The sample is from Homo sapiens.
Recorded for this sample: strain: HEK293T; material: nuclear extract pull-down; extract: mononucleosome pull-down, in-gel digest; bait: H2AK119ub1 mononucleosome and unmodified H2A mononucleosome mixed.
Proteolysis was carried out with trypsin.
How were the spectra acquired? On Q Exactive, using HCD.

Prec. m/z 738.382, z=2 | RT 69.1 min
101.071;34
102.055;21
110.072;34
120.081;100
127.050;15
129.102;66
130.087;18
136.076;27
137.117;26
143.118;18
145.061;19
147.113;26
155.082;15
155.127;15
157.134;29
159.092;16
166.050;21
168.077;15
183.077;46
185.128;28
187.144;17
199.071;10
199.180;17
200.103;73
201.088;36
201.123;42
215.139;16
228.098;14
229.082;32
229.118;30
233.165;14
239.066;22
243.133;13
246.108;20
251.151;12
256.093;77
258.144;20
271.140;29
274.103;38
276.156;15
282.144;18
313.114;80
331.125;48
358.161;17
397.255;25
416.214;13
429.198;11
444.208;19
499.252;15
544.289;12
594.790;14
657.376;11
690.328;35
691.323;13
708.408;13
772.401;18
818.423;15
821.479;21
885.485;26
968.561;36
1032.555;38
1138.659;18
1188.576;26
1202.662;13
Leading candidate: D(+57.02)TGIFLDLM(+15.99)HLK (low); alternatively (+57.02)-DTGIFLDLM(+15.99)HLK (very low)
Neutral mass: 1474.749 Da
Peak identities, assuming the first:
* 110.07 = imm H
* 120.08 = imm F
* 129.10 = y1-H2O
* 130.09 = y1-NH3
* 145.06 = a1
* 147.11 = y1
* 246.11 = a2
* 256.09 = b2-H2O
* 274.10 = b2
* 313.11 = b3-H2O
* 331.13 = b3
* 397.26 = y3
* 416.21 = a4
* 444.21 = b4
* 544.29 = y4
* 657.38 = y5
* 708.41 = y6-CH4SO
* 772.40 = y6
* 885.49 = y7
* 968.56 = y8-CH4SO
* 1032.56 = y8
* 1138.66 = y10-CH4SO
* 1202.66 = y10